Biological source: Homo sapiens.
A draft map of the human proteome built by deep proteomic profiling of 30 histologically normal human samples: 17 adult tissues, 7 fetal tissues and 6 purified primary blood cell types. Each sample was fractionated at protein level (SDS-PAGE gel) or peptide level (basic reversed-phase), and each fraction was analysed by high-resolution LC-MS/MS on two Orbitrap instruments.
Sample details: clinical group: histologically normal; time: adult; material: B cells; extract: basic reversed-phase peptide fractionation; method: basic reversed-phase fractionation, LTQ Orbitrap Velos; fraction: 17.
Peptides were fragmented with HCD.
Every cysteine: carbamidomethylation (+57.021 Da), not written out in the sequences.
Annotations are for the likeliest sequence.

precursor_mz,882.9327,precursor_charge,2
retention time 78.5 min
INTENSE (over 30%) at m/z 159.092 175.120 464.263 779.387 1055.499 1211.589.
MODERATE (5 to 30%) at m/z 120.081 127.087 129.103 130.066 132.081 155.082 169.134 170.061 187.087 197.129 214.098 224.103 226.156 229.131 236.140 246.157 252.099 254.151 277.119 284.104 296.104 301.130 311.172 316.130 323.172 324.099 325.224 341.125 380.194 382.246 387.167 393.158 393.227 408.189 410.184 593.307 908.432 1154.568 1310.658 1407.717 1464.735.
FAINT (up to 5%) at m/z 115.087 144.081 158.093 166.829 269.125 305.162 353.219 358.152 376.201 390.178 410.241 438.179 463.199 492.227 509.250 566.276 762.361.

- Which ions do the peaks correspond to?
  175.120 = y1 +R; 246.157 = y2 +A; 393.227 = y3 +F; 464.263 = y4 +A; 593.307 = y5 +E; 779.387 = y6 +W; 908.432 = y7 +E; 1055.499 = y8 +F; 1154.568 = y9 +V; 1211.589 = y10 +G; 1310.658 = y11 +V; 1407.717 = y12 +P; 1464.735 = y13 +G; 301.130 = b2 +WN; 358.152 = b3 +G; 158.093 = y1-NH3; 229.131 = y2-NH3; 376.201 = y3-NH3; 762.361 = y6-NH3; 284.104 = b2-NH3; 341.125 = b3-NH3; 438.179 = b4-NH3; 127.087 = internal GP-CO; 155.082 = internal GP; 169.134 = internal PV-CO; 197.129 = internal PV; 254.151 = internal GPV; 269.125 = internal NGP; 277.119 = internal FE; 311.172 = internal GPVG; 316.130 = internal EW; 353.219 = internal PVGV; 387.167 = internal WEA; 463.199 = internal FEW; 120.081 = imm. F; 159.092 = imm. W

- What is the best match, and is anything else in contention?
  WNGPVGVFEWEAFAR
Confidence: 0.99
Alternative assignments: none found

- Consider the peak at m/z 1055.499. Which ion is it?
  That's y8 at m/z 1055.499, in other words the last 8 residues (FEWEAFAR), charge 1+.

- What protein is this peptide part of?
  Phosphoglycerate kinase 1 (PGK1, P00558), residues 336 to 350.

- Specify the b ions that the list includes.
  b2 and b3.

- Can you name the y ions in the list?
  y1, y2, y3, y4, y5, y6, y7, y8, y9, y10, y11, y12 and y13.